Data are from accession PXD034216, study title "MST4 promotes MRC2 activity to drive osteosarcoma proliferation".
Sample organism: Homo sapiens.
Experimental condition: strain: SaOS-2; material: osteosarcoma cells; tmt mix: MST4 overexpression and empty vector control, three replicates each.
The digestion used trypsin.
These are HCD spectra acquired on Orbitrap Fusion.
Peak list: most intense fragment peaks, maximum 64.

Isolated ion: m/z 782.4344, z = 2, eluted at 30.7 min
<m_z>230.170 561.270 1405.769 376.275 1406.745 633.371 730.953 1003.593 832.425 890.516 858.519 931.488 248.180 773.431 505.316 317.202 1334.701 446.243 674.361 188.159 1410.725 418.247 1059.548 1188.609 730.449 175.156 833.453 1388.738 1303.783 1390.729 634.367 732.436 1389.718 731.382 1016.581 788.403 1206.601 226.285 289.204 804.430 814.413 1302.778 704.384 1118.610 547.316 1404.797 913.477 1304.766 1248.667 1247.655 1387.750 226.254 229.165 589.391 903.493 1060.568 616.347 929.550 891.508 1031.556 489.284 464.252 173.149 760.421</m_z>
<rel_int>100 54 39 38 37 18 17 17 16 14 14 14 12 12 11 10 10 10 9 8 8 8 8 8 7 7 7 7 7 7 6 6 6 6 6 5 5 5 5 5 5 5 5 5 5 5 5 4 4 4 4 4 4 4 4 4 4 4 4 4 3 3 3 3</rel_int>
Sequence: [+229.1629]-SEDLGTVQEK[+229.1629]
Estimated confidence: very high, 99%
Modified residues: a TMT 6/10/11-plex tag on the N-terminus and a TMT 6/10/11-plex tag on K10
Molecular formula: C61[13C]8H116N14[15N]2O24
Precursor mass error: -1.0 ppm
Protein match: Intermembrane lipid transfer protein VPS13B (VPS13B, Q7Z7G8)
Residues: 563-572
Taxon: Homo sapiens
Order not shown by the fragments: none
Explained peaks: intact tag at 230.170, b3 at 561.270, y1 at 376.275, y3 at 633.371, y7 at 1003.593, b6 at 832.425, y6 at 890.516, b7 at 931.488, p-H2O^2 at 773.431, y2 at 505.316, b1 at 317.202, b2 at 446.243, b4 at 674.361, a2 at 418.247, b8 at 1059.548, b9 at 1188.609, y4 at 732.436, b5 at 731.382, a1 at 289.204, a6 at 804.430, b6-H2O at 814.413, y8 at 1118.610, b7-H2O at 913.477, y9 isotope at 1248.667, y9 at 1247.655, a7 at 903.493, y3-NH3 at 616.347, a8 at 1031.556